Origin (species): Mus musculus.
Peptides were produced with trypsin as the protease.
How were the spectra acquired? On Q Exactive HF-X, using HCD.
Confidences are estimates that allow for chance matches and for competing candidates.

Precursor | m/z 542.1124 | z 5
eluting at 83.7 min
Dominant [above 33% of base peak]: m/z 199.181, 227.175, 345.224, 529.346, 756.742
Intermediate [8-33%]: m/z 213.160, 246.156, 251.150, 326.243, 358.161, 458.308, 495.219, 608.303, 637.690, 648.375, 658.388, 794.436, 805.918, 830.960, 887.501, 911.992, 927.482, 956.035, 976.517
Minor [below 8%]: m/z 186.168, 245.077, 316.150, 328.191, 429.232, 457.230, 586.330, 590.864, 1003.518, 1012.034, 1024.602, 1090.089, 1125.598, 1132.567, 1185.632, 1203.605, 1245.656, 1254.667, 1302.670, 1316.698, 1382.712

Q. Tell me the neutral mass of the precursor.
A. Neutral mass: 2705.526 Da; formula: (m/z − 1.00728) × 5.

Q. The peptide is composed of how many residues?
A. The peptide has 24 residues.

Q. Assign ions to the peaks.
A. 246.156 = y2 +AR, 345.224 = y3 +V, 458.308 = y4 +L, 529.346 = y5 +A, 658.388 = y6 +E, 590.864 = y11 2+, 648.375 = y12 2+ +D, 830.960 = y15 2+ +LHD, 887.501 = y16 2+ +L, 956.035 = y17 2+ +H, 637.690 = y17 3+, 756.742 = y20 3+ +DEI, 794.436 = y21 3+ +L, 227.175 = b2 +LI, 326.243 = b3 +V, 1125.598 = y20-H2O 2+, 199.181 = a2, 213.160 = int IV, 245.077 = int DE, 251.150 = int IH, 358.161 = int LDE, 457.230 = int VLDE, 495.219 = int DEIH

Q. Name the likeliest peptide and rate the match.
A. LIVLDEIHLLHDDRGPVLEALVAR
Probability: 99%

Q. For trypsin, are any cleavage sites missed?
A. Cleavage did not occur after R14; the total is 1.